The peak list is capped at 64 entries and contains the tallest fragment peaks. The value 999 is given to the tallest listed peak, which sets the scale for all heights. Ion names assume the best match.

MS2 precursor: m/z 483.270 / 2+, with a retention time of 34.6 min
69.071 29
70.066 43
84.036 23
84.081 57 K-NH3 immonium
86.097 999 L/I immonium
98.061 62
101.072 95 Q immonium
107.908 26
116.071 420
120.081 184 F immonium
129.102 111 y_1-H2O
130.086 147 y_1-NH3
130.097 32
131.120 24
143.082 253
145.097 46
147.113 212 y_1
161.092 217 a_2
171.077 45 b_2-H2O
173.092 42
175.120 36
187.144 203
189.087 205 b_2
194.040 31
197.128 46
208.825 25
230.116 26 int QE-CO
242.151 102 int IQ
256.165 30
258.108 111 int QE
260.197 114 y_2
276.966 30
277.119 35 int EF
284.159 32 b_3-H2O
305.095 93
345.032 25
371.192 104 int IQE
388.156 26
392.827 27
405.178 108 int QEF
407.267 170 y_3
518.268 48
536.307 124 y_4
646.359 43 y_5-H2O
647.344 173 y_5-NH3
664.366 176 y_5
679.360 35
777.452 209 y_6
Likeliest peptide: STIQEFLK
Conf.: 99%
Molecular formula: C44H72N10O14; Theoretical neutral mass: 964.5229 Da; Intensity explained: 70%; Bond coverage: 6 of 7; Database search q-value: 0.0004; Organism: Sordaria macrospora; Neutral mass: 964.525 Da; Stretches of unproven order: S1-T2

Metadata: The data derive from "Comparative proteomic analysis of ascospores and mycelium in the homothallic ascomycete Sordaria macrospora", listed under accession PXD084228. The biological source of the sample is Sordaria macrospora. Sample conditions: genotype: wild type; medium: SWG medium. Peptides were generated by digestion with trypsin. Data were collected with HCD fragmentation on Q Exactive HF.